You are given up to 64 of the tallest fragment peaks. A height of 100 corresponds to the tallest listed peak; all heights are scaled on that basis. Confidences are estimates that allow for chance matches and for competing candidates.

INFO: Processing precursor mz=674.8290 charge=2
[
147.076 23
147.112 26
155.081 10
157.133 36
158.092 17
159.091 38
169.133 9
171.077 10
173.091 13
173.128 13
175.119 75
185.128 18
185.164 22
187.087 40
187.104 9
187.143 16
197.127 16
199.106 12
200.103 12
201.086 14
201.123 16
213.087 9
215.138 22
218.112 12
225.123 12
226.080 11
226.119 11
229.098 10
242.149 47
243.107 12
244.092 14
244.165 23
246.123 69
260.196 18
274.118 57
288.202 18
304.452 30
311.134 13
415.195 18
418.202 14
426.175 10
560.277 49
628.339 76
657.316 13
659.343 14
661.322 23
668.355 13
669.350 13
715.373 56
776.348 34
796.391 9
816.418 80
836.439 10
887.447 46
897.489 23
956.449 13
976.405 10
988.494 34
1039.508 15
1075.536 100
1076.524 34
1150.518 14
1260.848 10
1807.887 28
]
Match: SWSTATSPLGGER
Reliability: confident, 99%
Mods: none | Precursor error: +1.2 ppm | Explained intensity: 45% | Bond coverage: 8 of 12 | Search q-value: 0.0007 | Protein: LIM and calponin homology domains-containing protein 1 (LIMCH1, Q9UPQ0) | Taxon: Homo sapiens
Assignments:
| m/z | ion |
|---|---|
| 175.119 | y1 |
| 418.202 | y4 |
| 628.339 | y6 |
| 715.373 | y7 |
| 816.418 | y8 |
| 887.447 | y9 |
| 988.494 | y10 |
| 1075.536 | y11 |
| 274.118 | b2 |
| 158.092 | y1-NH3 |
| 246.123 | a2 |
| 155.081 | int TA-H2O |
| 173.091 | int TA |
| 226.080 | int GGE-H2O |
| 244.092 | int GGE |
| 159.091 | imm(W) |

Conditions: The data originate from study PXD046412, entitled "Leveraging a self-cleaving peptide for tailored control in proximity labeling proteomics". Species sampled: Homo sapiens. Recorded for this sample: material: cells; extract: streptavidin pull-down of biotinylated proteins. Proteins were proteolysed with trypsin. Instrument = Q Exactive HF. Processing: isotope clusters collapsed and converted to charge 1; other peaks left as measured.